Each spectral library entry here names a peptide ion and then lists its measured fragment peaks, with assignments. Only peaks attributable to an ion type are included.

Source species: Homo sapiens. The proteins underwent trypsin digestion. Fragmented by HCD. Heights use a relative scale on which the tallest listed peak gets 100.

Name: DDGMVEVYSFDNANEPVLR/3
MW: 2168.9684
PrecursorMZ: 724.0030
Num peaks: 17
120.082 30 immonium F
136.077 26 immonium Y
169.135 8 PV-CO internal
175.120 45 y1
197.131 6 PV internal
201.125 8 VE-CO internal
229.120 15 VE internal
231.063 26 b2
288.085 55 b3
288.206 17 y2
304.099 6 DGM internal
467.303 6 y4-NH3
484.328 100 y4
613.370 28 y5
727.416 48 y6
798.457 16 y7
912.500 7 y8
ID confidence: 99%